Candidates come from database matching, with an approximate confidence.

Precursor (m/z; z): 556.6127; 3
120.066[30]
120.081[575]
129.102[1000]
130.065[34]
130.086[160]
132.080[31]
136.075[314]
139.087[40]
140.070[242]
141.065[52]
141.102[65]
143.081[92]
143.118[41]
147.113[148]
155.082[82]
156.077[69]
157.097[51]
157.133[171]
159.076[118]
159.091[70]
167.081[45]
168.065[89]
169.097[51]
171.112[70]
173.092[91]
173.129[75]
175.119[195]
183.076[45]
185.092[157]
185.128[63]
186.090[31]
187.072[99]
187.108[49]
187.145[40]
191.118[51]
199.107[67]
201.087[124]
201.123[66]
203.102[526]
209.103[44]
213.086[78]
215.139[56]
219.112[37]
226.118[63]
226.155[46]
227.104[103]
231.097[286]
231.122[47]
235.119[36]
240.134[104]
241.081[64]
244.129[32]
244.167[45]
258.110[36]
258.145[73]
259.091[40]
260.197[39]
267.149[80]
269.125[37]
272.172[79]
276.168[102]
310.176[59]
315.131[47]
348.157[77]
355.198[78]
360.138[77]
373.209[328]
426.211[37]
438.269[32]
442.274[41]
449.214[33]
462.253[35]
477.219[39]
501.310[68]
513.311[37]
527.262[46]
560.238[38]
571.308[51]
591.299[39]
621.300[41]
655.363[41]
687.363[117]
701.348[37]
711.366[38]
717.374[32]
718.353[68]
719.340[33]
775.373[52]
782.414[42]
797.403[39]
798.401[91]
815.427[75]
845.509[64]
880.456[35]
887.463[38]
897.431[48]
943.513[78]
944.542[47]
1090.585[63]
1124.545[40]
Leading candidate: TEEAFFKQGEKPEK 0.99
Chemical formula: C75H114N18O25
Monoisotopic mass: 1666.8203 Da
Explained intensity: 45%
Cleavages seen: 9 of 13
Explained peaks:
- 120.08: imm F
- 129.10: y1-H2O
- 130.09: y1-NH3
- 147.11: y1
- 187.11: y3 2+
- 203.10: a2
- 213.09: b2-H2O
- 231.10: b2
- 258.15: y2-H2O
- 315.13: internal QGE
- 348.16: internal EAF
- 355.20: y3-H2O
- 360.14: b3
- 373.21: y3
- 501.31: y4
- 560.24: b5-H2O
- 687.36: y6
- 775.37: y13-NH3 2+
- 797.40: y7-H2O
- 798.40: y7-NH3
- 815.43: y7
- 943.51: y8
- 1090.59: y9

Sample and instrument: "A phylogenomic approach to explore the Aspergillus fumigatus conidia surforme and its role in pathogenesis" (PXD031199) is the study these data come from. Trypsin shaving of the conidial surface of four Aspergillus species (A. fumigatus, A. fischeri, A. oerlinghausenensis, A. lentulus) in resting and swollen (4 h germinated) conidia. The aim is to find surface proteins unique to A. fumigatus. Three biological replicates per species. Recorded for this sample: material: conidial surface peptides (trypsin shaving); medium: potato dextrose agar. The peptides come from proteins digested with trypsin. The spectra were recorded on Q Exactive HF.